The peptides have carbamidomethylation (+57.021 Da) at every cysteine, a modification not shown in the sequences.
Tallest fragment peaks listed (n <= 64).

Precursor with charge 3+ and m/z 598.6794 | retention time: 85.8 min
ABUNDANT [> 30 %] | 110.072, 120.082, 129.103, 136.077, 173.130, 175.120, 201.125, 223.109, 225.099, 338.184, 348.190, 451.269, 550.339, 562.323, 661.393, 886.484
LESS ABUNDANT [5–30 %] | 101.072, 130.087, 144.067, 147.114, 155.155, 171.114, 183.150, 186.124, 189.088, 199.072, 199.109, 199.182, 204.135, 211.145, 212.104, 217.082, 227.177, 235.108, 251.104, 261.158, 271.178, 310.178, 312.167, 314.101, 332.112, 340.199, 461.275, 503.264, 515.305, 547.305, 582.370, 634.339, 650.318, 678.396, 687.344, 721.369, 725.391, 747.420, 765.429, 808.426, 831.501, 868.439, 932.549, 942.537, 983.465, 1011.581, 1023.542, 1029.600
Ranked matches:
#1 SHLLVQSPTGLVTISGGK 0.99
Calculated monoisotopic mass: 1793.0047 Da
Bond coverage: 15 of 17
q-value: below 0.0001
Neutral mass: 1793.016 Da
Residues whose order the peaks leave open: S1-H2, G10-L11
Peak identities: 101.072 = imm. Q | 110.072 = imm. H | 129.103 = y1-H2O | 130.087 = y1-NH3 | 147.114 = y1 | 186.124 = y2-H2O | 204.135 = y2 | 225.099 = b2 | 261.158 = y3 | 338.184 = b3 | 348.190 = y4 | 451.269 = b4 | 461.275 = y5 | 515.305 = y11(2+) | 550.339 = b5 | 562.323 = y6 | 661.393 = y7 | 678.396 = b6 | 747.420 = b7-H2O | 765.429 = b7 | 831.501 = y9 | 932.549 = y10 | 1011.581 = y11-H2O | 1029.600 = y11

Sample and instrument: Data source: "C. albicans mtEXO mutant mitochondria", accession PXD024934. Biological source: Candida albicans. Recorded for this sample: material: isolated mitochondria; extract: FASP trypsin digest. Proteolytic enzyme: trypsin. The spectra come from LTQ Orbitrap Elite, and fragmentation was by HCD.